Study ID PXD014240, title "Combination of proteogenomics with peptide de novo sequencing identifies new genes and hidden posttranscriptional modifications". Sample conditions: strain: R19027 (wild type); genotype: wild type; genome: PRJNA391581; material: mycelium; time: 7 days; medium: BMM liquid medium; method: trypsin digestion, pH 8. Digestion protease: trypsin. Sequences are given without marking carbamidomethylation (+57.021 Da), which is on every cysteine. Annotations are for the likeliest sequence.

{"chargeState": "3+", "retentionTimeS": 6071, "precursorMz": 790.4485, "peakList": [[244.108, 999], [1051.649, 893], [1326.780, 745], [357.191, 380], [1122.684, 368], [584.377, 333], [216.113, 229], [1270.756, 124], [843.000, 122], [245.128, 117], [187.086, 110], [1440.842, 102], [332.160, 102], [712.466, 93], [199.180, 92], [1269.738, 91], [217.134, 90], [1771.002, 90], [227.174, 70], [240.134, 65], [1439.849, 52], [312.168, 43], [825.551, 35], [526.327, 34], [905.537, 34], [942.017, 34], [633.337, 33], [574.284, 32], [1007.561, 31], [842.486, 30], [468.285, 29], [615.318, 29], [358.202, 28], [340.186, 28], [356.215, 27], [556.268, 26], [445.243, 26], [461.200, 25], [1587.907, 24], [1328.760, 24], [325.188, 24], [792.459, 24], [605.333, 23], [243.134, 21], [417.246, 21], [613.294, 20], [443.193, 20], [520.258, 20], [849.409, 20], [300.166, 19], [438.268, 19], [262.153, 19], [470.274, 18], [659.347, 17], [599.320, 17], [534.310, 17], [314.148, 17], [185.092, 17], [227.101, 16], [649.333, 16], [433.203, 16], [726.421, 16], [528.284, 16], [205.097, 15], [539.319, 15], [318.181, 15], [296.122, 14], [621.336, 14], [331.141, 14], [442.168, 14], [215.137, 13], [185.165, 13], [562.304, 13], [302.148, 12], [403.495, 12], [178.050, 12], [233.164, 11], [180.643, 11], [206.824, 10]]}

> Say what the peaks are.
584.377 y5, 712.466 y6 +K, 825.551 y7 +L, 1051.649 y9 +PE, 526.327 y9++, 1122.684 y10 +A, 1269.738 y11 +F, 1326.780 y12 +G, 1439.849 y13 +I, 842.486 y15++ +PF, 1771.002 y16 +S, 244.108 b2 +GW, 357.191 b3 +L, 470.274 b4 +L, 599.320 b5 +E, 942.017 b17++, 216.113 a2, 185.092 SP internal, 199.180 LL-CO internal, 205.097 GF internal, 215.137 LE-CO internal, 217.134 PF-CO internal, 227.101 PE internal, 227.174 LL internal, 243.134 LE internal, 245.128 PF internal, 314.148 SPF-H2O internal, 318.181 FIG internal, 325.188 PNL internal, 332.160 SPF internal, 340.186 PEL internal, 356.215 LLE internal, 438.268 PNLL internal, 445.243 SPFI internal, 461.200 ESPF internal, 562.304 PFIGF internal, 633.337 PFIGFA internal

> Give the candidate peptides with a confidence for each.
- GWLLESPFIGFAPELKPNLLK: 99%

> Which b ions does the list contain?
b2, b3, b4, b5 and b17.

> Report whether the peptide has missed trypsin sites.
Zero missed sites.

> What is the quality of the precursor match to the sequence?
Calc. m/z 790.4471, error +1.8 ppm.